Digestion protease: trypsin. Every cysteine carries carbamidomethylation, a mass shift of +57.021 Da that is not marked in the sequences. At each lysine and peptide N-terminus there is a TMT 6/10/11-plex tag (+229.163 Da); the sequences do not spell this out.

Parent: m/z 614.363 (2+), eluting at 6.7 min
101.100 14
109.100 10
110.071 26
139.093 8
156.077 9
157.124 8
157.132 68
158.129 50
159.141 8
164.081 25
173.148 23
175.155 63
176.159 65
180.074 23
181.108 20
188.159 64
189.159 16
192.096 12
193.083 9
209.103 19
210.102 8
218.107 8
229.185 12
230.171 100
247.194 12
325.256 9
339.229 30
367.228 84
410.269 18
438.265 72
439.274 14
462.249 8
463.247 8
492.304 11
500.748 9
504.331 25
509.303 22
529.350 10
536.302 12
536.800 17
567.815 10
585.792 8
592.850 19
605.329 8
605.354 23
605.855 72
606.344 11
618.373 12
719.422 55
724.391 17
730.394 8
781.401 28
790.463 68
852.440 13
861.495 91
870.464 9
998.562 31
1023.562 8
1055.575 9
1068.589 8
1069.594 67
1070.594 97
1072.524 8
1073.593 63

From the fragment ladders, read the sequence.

The 2+ precursor at m/z 614.363 corresponds to a neutral mass of 1226.711 Da.

The y ions, taken from the C-terminus, build up from water plus a proton (19.018):
y? 504.331: +485.313 = a gap (could be K(+229.16) + Q, in either order)
y? 618.373: +114.042 = N
y? 719.422: +101.049 = T
y? 790.463: +71.041 = A
y? 861.495: +71.032 = A
Taking the last y ion from MH+ leaves 366.22 = H with the terminal +229.16

b series (read from the N-terminus; start 1.007, a proton):
b1 367.228: +366.221 = H with the terminal +229.16
b2 438.265: +71.037 = A
b3 509.303: +71.038 = A
b5 724.391: +215.088 = a gap (could be N + T, or Q + S, in either order)
b? 852.440: +128.049 = a gap (could be Q, or A + G, in either order)
Delta mass, final b ion to full peptide (MH+ minus water): 357.27 = K(+229.16)

So far the sequence reads HAATN<128.049>K, with masses in place of the unread parts.

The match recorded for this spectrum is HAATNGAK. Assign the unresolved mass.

128.049 Da is GA, whose residues add up to 128.059.
Whole peptide: calculated 1226.714 Da, measured 1226.711.

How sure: 99%
Fragment matches: {"110.071": "immonium H", "230.171": "whole tag", "339.229": "a1", "367.228": "b1", "410.269": "a2", "438.265": "b2", "504.331": "y3", "509.303": "b3", "605.354": "precursor-H2O^2", "605.855": "precursor-NH3^2", "618.373": "y4", "719.422": "y5", "724.391": "b5", "790.463": "y6", "852.440": "b7", "861.495": "y7"}